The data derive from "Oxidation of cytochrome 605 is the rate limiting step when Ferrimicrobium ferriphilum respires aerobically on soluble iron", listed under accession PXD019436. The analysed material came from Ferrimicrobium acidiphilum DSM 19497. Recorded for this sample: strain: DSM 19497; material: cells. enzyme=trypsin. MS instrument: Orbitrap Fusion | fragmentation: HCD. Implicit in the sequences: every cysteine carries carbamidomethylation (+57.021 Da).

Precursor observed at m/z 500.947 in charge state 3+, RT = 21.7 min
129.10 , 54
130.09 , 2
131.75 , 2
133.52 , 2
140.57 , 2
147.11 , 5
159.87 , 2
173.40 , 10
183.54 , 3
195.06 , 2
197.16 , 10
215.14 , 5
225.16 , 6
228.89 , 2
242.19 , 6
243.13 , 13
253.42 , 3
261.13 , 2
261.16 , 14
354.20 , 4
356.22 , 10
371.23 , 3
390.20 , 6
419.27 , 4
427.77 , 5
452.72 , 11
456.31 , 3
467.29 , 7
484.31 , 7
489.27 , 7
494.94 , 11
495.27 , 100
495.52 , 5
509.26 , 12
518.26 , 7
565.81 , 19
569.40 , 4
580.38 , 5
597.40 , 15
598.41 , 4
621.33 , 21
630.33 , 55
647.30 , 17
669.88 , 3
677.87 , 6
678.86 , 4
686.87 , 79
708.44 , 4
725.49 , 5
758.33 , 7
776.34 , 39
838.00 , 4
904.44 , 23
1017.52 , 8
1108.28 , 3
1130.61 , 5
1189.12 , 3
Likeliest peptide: KLELIKEEQEGGK
Conf.: 0.99
PTMs: none
Elemental formula: C65H113N17O23
Calculated mass: 1499.8195 Da
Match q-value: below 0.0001
From protein: Potassium-transporting ATPase ATP-binding subunit (kdpB2, A0A0D8FT20)
Location: 496-508
Species: Ferrimicrobium acidiphilum
Order not shown by the fragments: none
Assigned peaks: 129.10 (y1-H2O), 130.09 (y1-NH3), 147.11 (y1), 215.14 (internal-LE-CO), 225.16 (b2-NH3), 242.19 (b2), 243.13 (internal-LE), 261.16 (y3), 354.20 (b3-NH3), 356.22 (internal-LEL), 371.23 (b3), 390.20 (y4), 427.77 (b7^2), 452.72 (y8^2), 467.29 (b4-NH3), 484.31 (b4), 494.94 (prec-H2O^3), 495.27 (prec-NH3^3), 509.26 (y9^2), 518.26 (y5), 565.81 (y10^2), 569.40 (a5), 580.38 (b5-NH3), 597.40 (b5), 621.33 (y11-H2O^2), 630.33 (y11^2), 647.30 (y6), 677.87 (b12^2), 686.87 (y12^2), 725.49 (b6), 758.33 (y7-H2O), 776.34 (y7), 904.44 (y8), 1017.52 (y9), 1130.61 (y10)